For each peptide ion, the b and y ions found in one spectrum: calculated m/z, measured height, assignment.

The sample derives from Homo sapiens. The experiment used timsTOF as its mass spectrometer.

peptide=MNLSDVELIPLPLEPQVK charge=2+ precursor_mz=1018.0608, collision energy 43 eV
	359.175	24 (b3)
	446.207	47 (b4)
	471.293	60 (y4)
	561.234	20 (b5)
	600.335	16 (y5)
	660.302	60 (b6)
	713.419	31 (y6)
	789.345	21 (b7)
	810.472	47 (y7)
	902.429	34 (b8)
	923.556	41 (y8)
	1015.513	23 (b9)
	1020.609	100 (y9)
	1112.566	14 (b10)
	1133.693	24 (y10)
	1225.650	28 (b11)
	1246.777	23 (y11)
	1375.820	44 (y12)
	1564.829	11 (b14)
	1589.915	16 (y14)

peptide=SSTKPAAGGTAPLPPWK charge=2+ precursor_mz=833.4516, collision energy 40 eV
	404.214	40 (b4)
	430.245	40 (y3)
	501.267	60 (b5)
	527.298	100 (y4)
	572.304	23 (b6)
	700.362	45 (b8)
	808.472	38 (y7)
	909.519	56 (y8)
	966.541	81 (y9)
	1023.562	34 (y10)
	1094.599	27 (y11)
	1139.605	35 (b13)
	1262.689	52 (y13)

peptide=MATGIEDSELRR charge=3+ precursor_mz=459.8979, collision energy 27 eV
	222.656	53 (y3^2)
	287.177	48 (y4^2)
	304.133	26 (b3)
	330.693	62 (y5^2)
	361.154	18 (b4)
	388.206	92 (y6^2)
	444.304	44 (y3)
	452.728	60 (y7^2)
	509.270	45 (y8^2)
	537.781	59 (y9^2)
	588.304	71 (y10^2)
	602.287	20 (b11^2)
	623.823	100 (y11^2)
	660.379	35 (y5)
	775.406	19 (y6)
	805.340	26 (b8)
	904.448	15 (y7)
	1017.532	16 (y8)
	1074.554	11 (y9)

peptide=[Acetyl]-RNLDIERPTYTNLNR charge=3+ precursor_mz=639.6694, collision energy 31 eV
	426.246	29 (b3)
	470.254	56 (b7^2)
	516.289	67 (y4)
	541.273	100 (b4)
	567.804	41 (y9^2)
	617.337	29 (y5)
	632.326	63 (y10^2)
	654.357	36 (b5)
	688.868	66 (y11^2)
	746.381	34 (y12^2)
	758.381	51 (b12^2)
	780.400	24 (y6)
	783.400	31 (b6)
	802.923	23 (y13^2)
	859.945	57 (y14^2)
	978.500	29 (y8)

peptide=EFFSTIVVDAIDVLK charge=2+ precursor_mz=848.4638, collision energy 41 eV
	277.118	76 (b2)
	424.187	62 (b3)
	474.292	100 (y4)
	511.219	59 (b4)
	587.376	60 (y5)
	612.266	39 (b5)
	658.413	42 (y6)
	725.350	86 (b6)
	773.440	31 (y7)
	872.509	70 (y8)
	971.577	70 (y9)
	1084.661	40 (y10)
	1109.551	39 (b10)
	1185.709	62 (y11)
	1272.741	51 (y12)
	1549.815	43 (b14)

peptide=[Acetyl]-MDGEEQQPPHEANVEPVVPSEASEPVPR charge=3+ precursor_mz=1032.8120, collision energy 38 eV
	346.107	26 (b3)
	468.293	25 (y4)
	475.149	29 (b4)
	534.770	54 (y10^2)
	584.304	79 (y11^2)
	597.336	35 (y5)
	604.192	16 (b5)
	682.364	92 (y13^2)
	684.367	29 (y6)
	696.280	29 (b12^2)
	732.250	33 (b6)
	746.886	75 (y14^2)
	755.405	20 (y7)
	802.836	25 (b14^2)
	853.441	39 (y16^2)
	860.309	44 (b7)
	867.357	34 (b15^2)
	915.884	100 (b16^2)
	965.418	53 (b17^2)
	971.479	15 (y9)
	1014.952	34 (b18^2)
	1068.532	88 (y10)
	1070.537	31 (y20^2)
	1119.063	79 (y21^2)
	1167.600	22 (y11)
	1363.722	31 (y13)
	1604.665	17 (b14)

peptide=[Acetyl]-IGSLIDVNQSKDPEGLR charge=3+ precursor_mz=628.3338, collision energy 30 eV
	286.164	62 (y5^2)
	300.155	74 (b3)
	413.239	69 (b4)
	526.324	21 (b5)
	572.291	51 (y10^2)
	679.339	76 (y12^2)
	735.881	86 (y13^2)
	792.423	100 (y14^2)
	798.399	27 (b15^2)
	854.462	34 (b8)
	1538.770	18 (b14)
	1595.791	8 (b15)

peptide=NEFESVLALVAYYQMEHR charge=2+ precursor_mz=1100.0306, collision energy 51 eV
	441.220	100 (y3)
	520.204	54 (b4)
	572.261	27 (y4)
	607.236	43 (b5)
	700.320	50 (y5)
	706.304	23 (b6)
	819.388	28 (b7)
	863.383	37 (y6)
	890.425	39 (b8)
	1003.509	52 (b9)
	1026.446	32 (y7)
	1097.483	32 (y8)
	1102.578	38 (b10)
	1173.615	42 (b11)
	1196.552	26 (y9)
	1309.636	62 (y10)
	1380.673	43 (y11)
	1493.757	38 (y12)
	1592.825	28 (y13)

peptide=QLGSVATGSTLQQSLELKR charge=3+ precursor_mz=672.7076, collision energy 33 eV
	501.291	64 (y8^2)
	608.356	60 (y10^2)
	658.425	30 (y5)
	680.383	41 (y12^2)
	730.907	48 (y13^2)
	745.457	22 (y6)
	766.426	83 (y14^2)
	801.410	34 (b9)
	859.476	87 (y16^2)
	873.515	23 (y7)
	887.987	100 (y17^2)
	944.529	38 (y18^2)
	1001.574	50 (y8)
	1114.658	24 (y9)
	1215.706	27 (y10)
	1359.759	38 (y12)

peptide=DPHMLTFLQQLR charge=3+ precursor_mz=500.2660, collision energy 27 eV
	350.146	57 (b3)
	416.262	40 (y3)
	478.239	50 (b8^2)
	544.320	23 (y4)
	594.270	26 (b5)
	657.404	100 (y5)
	695.318	94 (b6)
	804.473	41 (y6)
	842.387	39 (b7)
	955.471	51 (b8)

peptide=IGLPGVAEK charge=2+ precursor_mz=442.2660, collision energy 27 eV
	276.155	16 (y2)
	284.197	25 (b3)
	347.193	9 (y3)
	381.250	12 (b4)
	446.261	21 (y4)
	503.282	10 (y5)
	537.340	12 (b6)
	600.335	100 (y6)
	713.419	11 (y7)
	770.441	37 (y8)

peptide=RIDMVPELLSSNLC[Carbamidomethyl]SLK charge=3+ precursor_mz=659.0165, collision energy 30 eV
	347.229	70 (y3)
	385.219	59 (b3)
	421.215	71 (b7^2)
	477.758	79 (b8^2)
	507.260	37 (y4)
	511.271	36 (y9^2)
	516.260	53 (b4)
	534.299	80 (b9^2)
	567.813	83 (y10^2)
	577.816	69 (b10^2)
	615.328	67 (b5)
	620.344	40 (y5)
	680.861	23 (y12^2)
	734.387	91 (y6)
	734.895	44 (b13^2)
	821.419	35 (y7)
	841.424	100 (b7)
	908.451	61 (y8)
	954.508	47 (b8)
	1021.535	31 (y9)
	1067.592	31 (b9)

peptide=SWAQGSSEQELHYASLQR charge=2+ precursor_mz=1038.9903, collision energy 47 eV
	416.262	38 (y3)
	473.214	50 (b4)
	503.294	56 (y4)
	530.236	58 (b5)
	574.331	56 (y5)
	737.394	91 (y6)
	874.453	100 (y7)
	1340.587	38 (b12)

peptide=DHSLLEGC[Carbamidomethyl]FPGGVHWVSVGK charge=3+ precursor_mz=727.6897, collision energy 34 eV
	561.806	77 (y11^2)
	566.293	47 (b5)
	578.758	100 (b10^2)
	675.382	28 (y6)
	695.336	40 (b6)
	752.357	53 (b7)
	812.441	51 (y7)
	912.388	77 (b8)
	921.472	57 (y17^2)
	968.531	53 (y9)
	1122.605	34 (y11)
	1270.552	25 (b12)